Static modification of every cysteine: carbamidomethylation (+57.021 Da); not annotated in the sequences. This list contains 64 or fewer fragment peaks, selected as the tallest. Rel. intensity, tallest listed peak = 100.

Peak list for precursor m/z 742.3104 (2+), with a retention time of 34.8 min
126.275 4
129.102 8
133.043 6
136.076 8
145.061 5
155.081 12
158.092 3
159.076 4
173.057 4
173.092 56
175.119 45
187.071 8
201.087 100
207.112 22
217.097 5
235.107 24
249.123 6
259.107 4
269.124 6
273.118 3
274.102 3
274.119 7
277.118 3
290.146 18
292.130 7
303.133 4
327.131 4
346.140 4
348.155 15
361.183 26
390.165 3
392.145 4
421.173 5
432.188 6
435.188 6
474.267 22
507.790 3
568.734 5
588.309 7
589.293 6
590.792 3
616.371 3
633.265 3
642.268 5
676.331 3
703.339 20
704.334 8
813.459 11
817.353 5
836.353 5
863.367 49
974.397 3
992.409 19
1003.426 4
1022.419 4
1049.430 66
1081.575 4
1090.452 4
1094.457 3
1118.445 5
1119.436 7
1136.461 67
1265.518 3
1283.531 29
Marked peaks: y1 +R = 175.119; y2 +D = 290.146; y3 +A = 361.183; y4 +L = 474.267; y5 +N = 588.309; y6 +S[+27.9949] = 703.339; y7 +C = 863.367; y7^2+ = 432.188; y8 +E = 992.409; y9 +G = 1049.430; y10 +S = 1136.461; y10^2+ = 568.734; y11 +F = 1283.531; y11^2+ = 642.268; b2 +AE = 201.087; b3 +F = 348.155; b4 +S = 435.188; y1-NH3 = 158.092; y2-NH3 = 273.118; y8-H2O = 974.397; y10-H2O = 1118.445; y10-NH3 = 1119.436; y11-H2O = 1265.518; y11-H2O^2+ = 633.265; a2 = 173.092; int. SG = 145.061; int. GE-CO = 159.076; int. GE = 187.071; int. FS-CO = 207.112; int. FS-H2O = 217.097; int. FS = 235.107; int. EF-CO = 249.123; int. EF-H2O = 259.107; int. SGE = 274.102; int. FSG-H2O = 274.119; int. EF = 277.118; int. FSG = 292.130; int. EFSG = 421.173; C(cam) immonium = 133.043
Shortlist:
  AEFSGECS[+27.9949]NLADR	high
Chemical formula: C59H90N18O25S | Protein's organism: Homo sapiens | Precursor neutral mass: 1482.606 Da

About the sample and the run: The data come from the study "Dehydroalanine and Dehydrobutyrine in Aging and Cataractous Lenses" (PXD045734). The origin of the sample is Homo sapiens. The sample: material: lens fiber cells; extract: urea-insoluble fraction; lens region: outer nucleus. The proteins were cleaved with trypsin. How were the spectra acquired? On Q Exactive, using HCD.